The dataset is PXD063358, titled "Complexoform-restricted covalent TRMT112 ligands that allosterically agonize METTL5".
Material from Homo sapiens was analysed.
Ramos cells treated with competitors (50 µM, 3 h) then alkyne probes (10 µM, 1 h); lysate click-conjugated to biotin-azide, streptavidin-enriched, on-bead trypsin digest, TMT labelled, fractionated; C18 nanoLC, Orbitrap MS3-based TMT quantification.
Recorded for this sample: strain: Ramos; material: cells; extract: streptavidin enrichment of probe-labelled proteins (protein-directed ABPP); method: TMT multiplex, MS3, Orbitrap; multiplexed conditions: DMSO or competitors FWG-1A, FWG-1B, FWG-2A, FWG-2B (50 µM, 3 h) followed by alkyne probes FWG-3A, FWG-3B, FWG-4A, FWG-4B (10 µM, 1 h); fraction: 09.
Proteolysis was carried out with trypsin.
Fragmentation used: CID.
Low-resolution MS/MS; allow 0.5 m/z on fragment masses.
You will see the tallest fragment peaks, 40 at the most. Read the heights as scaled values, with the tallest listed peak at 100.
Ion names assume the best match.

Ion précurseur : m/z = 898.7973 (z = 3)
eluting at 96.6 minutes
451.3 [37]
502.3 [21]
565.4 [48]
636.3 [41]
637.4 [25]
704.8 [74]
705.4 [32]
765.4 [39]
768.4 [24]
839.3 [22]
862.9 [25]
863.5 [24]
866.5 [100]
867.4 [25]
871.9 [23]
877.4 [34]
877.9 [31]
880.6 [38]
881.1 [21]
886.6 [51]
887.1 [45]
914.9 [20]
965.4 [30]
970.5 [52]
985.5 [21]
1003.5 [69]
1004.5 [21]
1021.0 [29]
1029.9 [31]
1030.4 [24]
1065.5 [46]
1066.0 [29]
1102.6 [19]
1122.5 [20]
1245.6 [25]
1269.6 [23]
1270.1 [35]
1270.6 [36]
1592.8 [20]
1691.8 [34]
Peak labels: 451.3 [y_1], 565.4 [y_3], 636.3 [y_4], 765.4 [y_5], 866.5 [y_6], 1003.5 [y_7], 502.3 [y_7++], 1102.6 [y_8], 862.9 [y_13++], 768.4 [b_4], 970.5 [b_6], 1245.6 [b_8], 704.8 [b_9++], 1592.8 [b_11], 1691.8 [b_12], 914.9 [b_13++], 965.4 [b_14++], 1030.4 [b_15++], 1065.5 [b_16++], 985.5 [y_7-H2O], 1269.6 [y_10-NH3], 1122.5 [b_18++ or y_18++], 867.4 [y_6 13C], 1004.5 [y_7 13C]
Candidates, best first: {"(+304.21)-FQGMSDFQYLAVHTEAGGK(+304.21)": "very high"}
PTMs: a TMTpro tag on the N-terminus and a TMTpro tag on K19 | Precursor error: -2.5 ppm | Bond coverage: 11 of 18 | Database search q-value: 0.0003 | Protein match: General transcription factor 3C polypeptide 5 (GTF3C5, Q9Y5Q8) | Residues: 123-141 | Taxon: Homo sapiens